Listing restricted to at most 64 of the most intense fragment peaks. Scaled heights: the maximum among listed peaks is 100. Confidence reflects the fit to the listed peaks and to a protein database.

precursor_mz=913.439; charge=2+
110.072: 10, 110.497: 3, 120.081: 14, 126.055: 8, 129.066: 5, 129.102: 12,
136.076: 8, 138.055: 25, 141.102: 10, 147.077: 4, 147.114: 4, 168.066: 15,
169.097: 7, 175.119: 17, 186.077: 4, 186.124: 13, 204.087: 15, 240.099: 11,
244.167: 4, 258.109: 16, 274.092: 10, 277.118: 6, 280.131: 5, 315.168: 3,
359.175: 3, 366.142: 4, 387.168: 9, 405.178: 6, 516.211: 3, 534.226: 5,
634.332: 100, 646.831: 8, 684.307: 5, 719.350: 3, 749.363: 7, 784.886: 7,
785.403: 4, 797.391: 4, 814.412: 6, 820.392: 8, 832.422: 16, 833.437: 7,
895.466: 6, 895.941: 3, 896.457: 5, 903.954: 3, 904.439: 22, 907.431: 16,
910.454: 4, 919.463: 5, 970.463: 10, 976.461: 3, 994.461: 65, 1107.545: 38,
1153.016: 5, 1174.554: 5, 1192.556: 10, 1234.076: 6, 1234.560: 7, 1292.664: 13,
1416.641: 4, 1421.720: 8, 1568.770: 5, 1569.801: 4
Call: EQFEK(+57.02)ISSADPSGAFR (confidence 0.90)
PTMs: carbamidomethylation on K5
Intensity explained: 65%
Bonds covered: 10 of 15
From protein: Laminin subunit beta-3 (LAMB3, Q13751)
Location: 701-716
Protein's organism: Homo sapiens
Residues whose order the peaks leave open: E1-Q2, P11-F15
Peaks accounted for: 175.119 is y1; 634.332 is y6; 749.363 is y7; 820.392 is y8; 907.431 is y9; 994.461 is y10; 1107.545 is y11; 1292.664 is y12; 646.831 is y12^2; 1421.720 is y13; 1568.770 is y14; 784.886 is y14^2; 258.109 is b2; 405.178 is b3; 534.226 is b4; 719.350 is b5; 832.422 is b6; 919.463 is b7; 1192.556 is b10; 976.461 is y10-H2O; 240.099 is b2-H2O; 387.168 is b3-H2O; 516.211 is b4-H2O; 814.412 is b6-H2O; 1174.554 is b10-H2O; 1416.641 is b13-NH3; 904.439 is precursor-H2O^2; 129.066 is int(GA); 277.118 is int(FE); 315.168 is int(EK(+57.02)); 120.081 is Imm-F

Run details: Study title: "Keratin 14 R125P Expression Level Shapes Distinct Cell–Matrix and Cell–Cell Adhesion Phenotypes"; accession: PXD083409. The sample originates from Homo sapiens. The sample: material: integrin adhesion complexes from keratinocytes; time: 72 h culture; extract: DTBP-crosslinked integrin adhesion complex isolation, in-gel trypsin digestion. Proteins were cut into peptides with trypsin. Recorded on Q Exactive HF.